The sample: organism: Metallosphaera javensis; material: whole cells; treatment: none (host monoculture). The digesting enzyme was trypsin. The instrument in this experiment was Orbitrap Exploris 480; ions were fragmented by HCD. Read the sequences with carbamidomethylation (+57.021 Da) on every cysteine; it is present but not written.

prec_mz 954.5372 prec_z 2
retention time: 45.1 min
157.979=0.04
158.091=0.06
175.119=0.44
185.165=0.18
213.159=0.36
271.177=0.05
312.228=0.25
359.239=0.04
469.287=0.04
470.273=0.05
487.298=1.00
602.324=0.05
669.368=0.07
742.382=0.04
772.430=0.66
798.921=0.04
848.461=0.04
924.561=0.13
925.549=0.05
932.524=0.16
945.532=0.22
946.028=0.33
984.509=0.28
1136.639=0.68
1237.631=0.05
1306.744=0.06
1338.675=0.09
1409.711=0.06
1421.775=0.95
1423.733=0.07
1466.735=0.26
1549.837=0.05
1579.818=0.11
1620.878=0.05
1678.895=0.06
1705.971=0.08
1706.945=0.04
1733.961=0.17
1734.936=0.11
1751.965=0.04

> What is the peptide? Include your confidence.
IVVIGATNRPDAVDQALR
Match probability: 0.99

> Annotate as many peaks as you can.
y1 (175.119), y3 (359.239), y4 (487.298), y5 (602.324), y7 (772.430), y9 (984.509), y14^2 (742.382), y15^2 (798.921), y16^2 (848.461), b2 (213.159), b3 (312.228), b9 (924.561), b11 (1136.639), b13 (1306.744), b14 (1421.775), b15 (1549.837), b16 (1620.878), b17 (1733.961), y1-17 (158.091), y2-17 (271.177), y4-18 (469.287), y4-17 (470.273), y11-17 (1237.631), y12-17 (1338.675), y13-17 (1409.711), y14-17 (1466.735), y15-17 (1579.818), y16-17 (1678.895), a2 (185.165), precursor-18^2 (945.532), precursor-17^2 (946.028)

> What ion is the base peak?
That peak, m/z 487.298, is y4: the last 4 residues (QALR), charge 1+.

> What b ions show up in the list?
b2, b3, b9, b11, b13, b14, b15, b16 and b17.

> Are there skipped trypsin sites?
It has none.